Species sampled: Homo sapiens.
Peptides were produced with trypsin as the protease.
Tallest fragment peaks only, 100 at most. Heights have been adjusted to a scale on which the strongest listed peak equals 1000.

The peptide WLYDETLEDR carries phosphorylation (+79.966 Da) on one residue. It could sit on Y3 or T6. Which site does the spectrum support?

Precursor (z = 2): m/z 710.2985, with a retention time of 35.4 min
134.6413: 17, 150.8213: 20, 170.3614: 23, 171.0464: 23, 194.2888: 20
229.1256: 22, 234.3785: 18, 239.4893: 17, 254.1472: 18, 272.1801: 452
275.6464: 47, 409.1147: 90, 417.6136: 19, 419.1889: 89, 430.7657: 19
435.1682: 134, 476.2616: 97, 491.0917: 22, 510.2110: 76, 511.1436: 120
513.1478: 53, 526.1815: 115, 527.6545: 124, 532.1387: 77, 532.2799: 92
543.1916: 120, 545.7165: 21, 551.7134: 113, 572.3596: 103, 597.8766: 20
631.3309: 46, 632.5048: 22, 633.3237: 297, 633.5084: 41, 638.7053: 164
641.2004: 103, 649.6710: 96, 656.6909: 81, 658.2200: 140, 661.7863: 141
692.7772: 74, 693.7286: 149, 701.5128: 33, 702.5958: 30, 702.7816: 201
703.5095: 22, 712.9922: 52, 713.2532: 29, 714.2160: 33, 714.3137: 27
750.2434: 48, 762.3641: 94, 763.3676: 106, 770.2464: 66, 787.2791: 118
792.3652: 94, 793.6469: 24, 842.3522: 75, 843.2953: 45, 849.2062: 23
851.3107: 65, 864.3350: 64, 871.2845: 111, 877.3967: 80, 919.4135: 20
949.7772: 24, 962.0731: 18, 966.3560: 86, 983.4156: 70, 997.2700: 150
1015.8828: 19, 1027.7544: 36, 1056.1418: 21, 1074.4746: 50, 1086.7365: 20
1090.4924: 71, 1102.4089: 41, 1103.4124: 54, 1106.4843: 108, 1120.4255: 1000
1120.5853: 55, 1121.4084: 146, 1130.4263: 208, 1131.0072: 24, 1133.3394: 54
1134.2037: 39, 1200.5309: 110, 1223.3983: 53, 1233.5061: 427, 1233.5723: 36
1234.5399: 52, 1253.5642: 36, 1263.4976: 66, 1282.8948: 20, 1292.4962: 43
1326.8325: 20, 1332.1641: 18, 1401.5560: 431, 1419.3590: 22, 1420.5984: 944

The modification lies on Y3, hence WLY[Phospho]DETLEDR. Agreement with b3 at 543.1916, y5 at 633.3237 and b4 at 658.2200 is found for Y3 but not for T6.

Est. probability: 0.99
Annotated peaks: 272.18 = a2, 419.19 = y3, 532.28 = y4, 543.19 = b3, 551.71 = y8-18(2+), 633.32 = y5, 658.22 = b4, 762.36 = y6, 787.28 = b5, 877.40 = y7, 1102.41 = y8-18, 1103.41 = y8-17, 1120.43 = y8, 1130.43 = b8, 1233.51 = y9